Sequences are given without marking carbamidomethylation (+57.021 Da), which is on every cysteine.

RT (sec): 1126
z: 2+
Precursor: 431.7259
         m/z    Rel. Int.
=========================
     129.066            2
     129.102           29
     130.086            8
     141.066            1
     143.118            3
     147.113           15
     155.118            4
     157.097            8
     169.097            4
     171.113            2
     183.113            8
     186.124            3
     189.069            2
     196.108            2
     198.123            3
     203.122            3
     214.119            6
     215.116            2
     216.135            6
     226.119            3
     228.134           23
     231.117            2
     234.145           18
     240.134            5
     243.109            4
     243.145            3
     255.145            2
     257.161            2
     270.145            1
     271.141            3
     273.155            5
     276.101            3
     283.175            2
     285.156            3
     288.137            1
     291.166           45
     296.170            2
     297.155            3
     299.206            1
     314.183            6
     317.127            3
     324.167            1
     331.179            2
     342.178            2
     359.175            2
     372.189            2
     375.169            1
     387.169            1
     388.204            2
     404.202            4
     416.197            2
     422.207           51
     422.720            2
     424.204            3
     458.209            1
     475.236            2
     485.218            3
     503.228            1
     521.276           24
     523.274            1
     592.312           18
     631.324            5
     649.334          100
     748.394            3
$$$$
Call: GGVGAVMGSK
How sure: very strong, 99%
Calculated monoisotopic mass: 861.4378 Da
Error: -0.7 ppm
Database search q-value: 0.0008
Labelled peaks:
- 129.07: internal GA
- 129.10: y1-H2O+
- 130.09: y1-NH3+
- 143.12: internal AV-CO
- 147.11: y1+
- 157.10: internal GV
- 171.11: internal AV
- 186.12: a3+
- 189.07: internal MG
- 196.11: b3-H2O+
- 203.12: internal VM-CO
- 214.12: b3+
- 216.14: y2-H2O+
- 228.13: internal VGA
- 231.12: internal VM
- 234.15: y2+
- 243.15: a4+
- 271.14: b4+
- 273.16: y3-H2O+
- 276.10: internal MGS
- 285.16: internal GVGA
- 288.14: internal VMG
- 291.17: y3+
- 314.18: a5+
- 324.17: b5-H2O+
- 342.18: b5+
- 359.18: internal GAVM
- 375.17: internal VMGS
- 422.21: y4+
- 422.72: parent-H2O++
- 521.28: y5+
- 592.31: y6+
- 631.32: y7-H2O+
- 649.33: y7+

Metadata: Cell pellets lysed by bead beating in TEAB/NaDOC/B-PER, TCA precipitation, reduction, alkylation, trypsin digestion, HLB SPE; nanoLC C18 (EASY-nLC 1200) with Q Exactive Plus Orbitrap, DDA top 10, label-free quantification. Experimental condition: organism: Clostridium kluyveri-dominated enrichment culture; material: cell pellet; medium: mineral medium. The proteins were cleaved with trypsin. Frag. method: HCD.